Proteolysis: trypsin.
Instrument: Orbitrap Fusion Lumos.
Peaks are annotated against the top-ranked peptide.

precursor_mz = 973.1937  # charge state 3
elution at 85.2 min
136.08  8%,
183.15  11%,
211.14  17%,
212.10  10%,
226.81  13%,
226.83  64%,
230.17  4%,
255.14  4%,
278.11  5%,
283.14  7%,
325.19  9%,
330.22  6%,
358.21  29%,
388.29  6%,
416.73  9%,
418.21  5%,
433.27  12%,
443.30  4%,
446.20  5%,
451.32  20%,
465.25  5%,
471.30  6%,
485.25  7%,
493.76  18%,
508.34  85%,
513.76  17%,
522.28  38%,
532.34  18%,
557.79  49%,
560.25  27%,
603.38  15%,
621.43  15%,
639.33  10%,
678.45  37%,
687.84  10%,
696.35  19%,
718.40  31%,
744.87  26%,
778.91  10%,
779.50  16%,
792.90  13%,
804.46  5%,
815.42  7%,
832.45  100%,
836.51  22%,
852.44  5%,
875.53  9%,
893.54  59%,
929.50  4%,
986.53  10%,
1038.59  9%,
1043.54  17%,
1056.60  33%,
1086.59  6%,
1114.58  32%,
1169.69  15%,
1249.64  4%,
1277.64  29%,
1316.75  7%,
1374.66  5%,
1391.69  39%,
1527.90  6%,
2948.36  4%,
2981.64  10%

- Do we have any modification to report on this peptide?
  Yes, it has a TMTpro tag on the N-terminus and a TMTpro tag on K23.

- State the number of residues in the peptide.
  The peptide has 23 residues.

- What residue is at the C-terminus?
  That is lysine (K).

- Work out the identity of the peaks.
  b_5 = 832.45, y_2 = 508.34, y_7 = 893.54, b_11 = 1391.69, y_4 = 678.45, y_8 = 1056.60, b_9 = 1114.58, b_4 = 718.40, b_10 = 1277.64, PLF internal = 358.21, PGGAYN internal = 560.25, y_6 = 836.51, y_1 = 451.32, b_2 = 532.34, PL internal = 211.14, b_8 = 1043.54, y_5 = 779.50, y_3 = 621.43, b_3 = 603.38, y_9 = 1169.69, b_1 = 433.27, PL-CO internal = 183.15, b_7 = 986.53, NP internal = 212.10, NPL internal = 325.19, y_8-H2O = 1038.59, y_7-H2O = 875.53, Y immonium = 136.08, y_10 = 1316.75, PGGA internal = 283.14, b_5-NH3 = 815.42, a_9 = 1086.59, PLFL internal = 471.30, a_5 = 804.46, b_11-NH3 = 1374.66, AYNP internal = 446.20, YN internal = 278.11, a_10 = 1249.64, b_6 = 929.50

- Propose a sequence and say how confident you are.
  [TMTpro]-QVADNPGGAYNPLFLYGGTGLGK[TMTpro] [firm]

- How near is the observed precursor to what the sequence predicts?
  Theoretical m/z = 973.1950, thus error = -1.3 ppm.